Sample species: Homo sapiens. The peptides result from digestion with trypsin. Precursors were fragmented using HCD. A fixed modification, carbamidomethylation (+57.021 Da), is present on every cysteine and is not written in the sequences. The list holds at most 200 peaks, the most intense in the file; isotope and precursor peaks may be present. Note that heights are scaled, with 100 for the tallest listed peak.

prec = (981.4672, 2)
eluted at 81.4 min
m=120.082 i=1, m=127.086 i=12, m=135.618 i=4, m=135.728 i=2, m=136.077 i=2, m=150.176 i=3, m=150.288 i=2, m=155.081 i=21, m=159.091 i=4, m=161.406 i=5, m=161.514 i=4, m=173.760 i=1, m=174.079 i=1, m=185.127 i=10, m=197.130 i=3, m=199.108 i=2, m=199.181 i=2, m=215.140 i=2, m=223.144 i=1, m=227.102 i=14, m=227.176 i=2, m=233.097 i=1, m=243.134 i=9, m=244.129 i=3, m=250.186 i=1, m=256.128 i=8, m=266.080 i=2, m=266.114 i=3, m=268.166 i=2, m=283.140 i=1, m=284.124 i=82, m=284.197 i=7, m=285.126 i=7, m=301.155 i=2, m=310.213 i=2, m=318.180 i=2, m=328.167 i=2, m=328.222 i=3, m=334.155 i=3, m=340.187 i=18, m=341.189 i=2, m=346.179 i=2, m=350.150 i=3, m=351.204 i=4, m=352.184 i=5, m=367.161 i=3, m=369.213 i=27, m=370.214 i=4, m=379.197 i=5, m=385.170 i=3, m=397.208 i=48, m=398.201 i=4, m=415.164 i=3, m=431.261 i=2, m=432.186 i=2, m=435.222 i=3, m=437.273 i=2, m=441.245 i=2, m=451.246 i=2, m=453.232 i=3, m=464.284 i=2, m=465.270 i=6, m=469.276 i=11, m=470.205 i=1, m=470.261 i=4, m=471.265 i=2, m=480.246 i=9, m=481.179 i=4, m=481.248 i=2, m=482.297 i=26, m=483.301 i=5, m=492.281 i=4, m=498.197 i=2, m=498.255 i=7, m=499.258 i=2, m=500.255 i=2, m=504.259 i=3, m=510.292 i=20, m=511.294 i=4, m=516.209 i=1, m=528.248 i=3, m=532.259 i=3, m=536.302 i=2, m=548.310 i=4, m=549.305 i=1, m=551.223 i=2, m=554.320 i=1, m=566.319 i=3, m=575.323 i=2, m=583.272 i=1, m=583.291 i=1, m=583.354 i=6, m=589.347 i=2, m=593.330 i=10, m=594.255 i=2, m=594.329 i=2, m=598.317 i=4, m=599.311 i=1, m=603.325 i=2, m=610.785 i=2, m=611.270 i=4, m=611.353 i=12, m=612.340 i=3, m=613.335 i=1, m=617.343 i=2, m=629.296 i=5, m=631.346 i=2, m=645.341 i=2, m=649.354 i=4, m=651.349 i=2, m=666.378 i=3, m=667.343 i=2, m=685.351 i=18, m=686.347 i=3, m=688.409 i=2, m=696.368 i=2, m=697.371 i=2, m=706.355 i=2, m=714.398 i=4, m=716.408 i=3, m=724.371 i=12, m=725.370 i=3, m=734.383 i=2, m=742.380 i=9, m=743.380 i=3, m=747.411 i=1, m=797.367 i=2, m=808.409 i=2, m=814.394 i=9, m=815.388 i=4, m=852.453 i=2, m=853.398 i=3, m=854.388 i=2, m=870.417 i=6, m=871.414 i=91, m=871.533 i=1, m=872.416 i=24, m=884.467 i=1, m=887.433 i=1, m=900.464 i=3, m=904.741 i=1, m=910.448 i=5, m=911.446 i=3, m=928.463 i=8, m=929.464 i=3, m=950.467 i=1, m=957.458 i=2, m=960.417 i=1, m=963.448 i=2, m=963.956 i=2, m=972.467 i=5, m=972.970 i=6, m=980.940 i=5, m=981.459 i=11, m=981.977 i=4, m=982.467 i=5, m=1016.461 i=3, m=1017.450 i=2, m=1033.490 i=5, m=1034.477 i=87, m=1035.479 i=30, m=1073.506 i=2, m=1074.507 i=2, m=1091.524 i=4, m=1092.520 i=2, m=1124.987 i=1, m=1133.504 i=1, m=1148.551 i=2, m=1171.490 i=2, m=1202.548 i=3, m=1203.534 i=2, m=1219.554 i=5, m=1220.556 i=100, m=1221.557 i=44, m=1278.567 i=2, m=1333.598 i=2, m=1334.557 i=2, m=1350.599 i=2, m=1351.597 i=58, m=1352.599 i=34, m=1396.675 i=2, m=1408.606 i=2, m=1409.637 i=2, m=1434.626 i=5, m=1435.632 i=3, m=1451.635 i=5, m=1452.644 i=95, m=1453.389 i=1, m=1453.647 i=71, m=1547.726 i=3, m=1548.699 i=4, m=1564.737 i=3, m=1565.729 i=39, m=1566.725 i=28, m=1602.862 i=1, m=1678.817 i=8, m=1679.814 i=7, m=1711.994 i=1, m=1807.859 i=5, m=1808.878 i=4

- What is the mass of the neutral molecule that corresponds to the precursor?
  1960.920 Da, from (m/z − 1.00728) × 2.

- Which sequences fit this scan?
    GPELLTMW(ox)FGESEANVR(+10) (confidence 99%)

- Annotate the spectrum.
  Imm-F 120.082
a2 127.086
b2 155.081
Imm-W 159.091
y1 185.127
int LT-H2O 197.130
int PE-CO 199.108
int LL-CO 199.181
int LT 215.140
int PE 227.102
int LL 227.176
int TM 233.097
int EL 243.134
a3 256.128
b3-H2O 266.114
b3 284.124
y2 284.197
b3 13C 285.126
int LLT-H2O 310.213
int LTM-H2O 328.167
int LLT 328.222
int PEL 340.187
int PEL 13C 341.189
int LTM 346.179
int W(ox)F 350.150
a4 369.213
a4 13C 370.214
b4-H2O 379.197
b4 397.208
y4 469.276
a5 482.297
a5 13C 483.301
b5-H2O 492.281
b5 510.292
b5 13C 511.294
int PELLT 554.320
b6-H2O 593.330
b6-H2O 13C 594.329
y5 598.317
y5 13C 599.311
y10 2+ 610.785
y6-H2O 667.343
y6 685.351
y6 13C 686.347
b7-H2O 724.371
b7-H2O 13C 725.370
b7 742.380
b7 13C 743.380
y7-NH3 797.367
y7 814.394
y7 13C 815.388
y8-H2O 853.398
y8-NH3 854.388
y8 871.414
y8 13C 872.416
prec-H2O 2+ 972.467
prec-H2O 2+ 13C 972.970
prec 2+ 981.459
prec 2+ 13C 981.977
prec 2+ 13C2 982.467
b9-H2O 1073.506
b9-H2O 13C 1074.507
b9 1091.524
b9 13C 1092.520
b10 1148.551
y10-H2O 1202.548
y10-NH3 1203.534
y10 1220.556
y10 13C 1221.557
y11-H2O 1333.598
y11 1351.597
y11 13C 1352.599
y12-H2O 1434.626
y12-H2O 13C 1435.632
y12 1452.644
y12 13C 1453.647
y13-H2O 1547.726
y13-NH3 1548.699
y13 1565.729
y13 13C 1566.725
y14 1678.817
y14 13C 1679.814
y15 1807.859
y15 13C 1808.878

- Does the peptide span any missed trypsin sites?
  There are none.

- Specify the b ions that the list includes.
  b2, b3, b4, b5, b7, b9 and b10.

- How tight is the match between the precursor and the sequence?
  Using the theoretical m/z of 981.4687, one obtains an error of -1.5 ppm.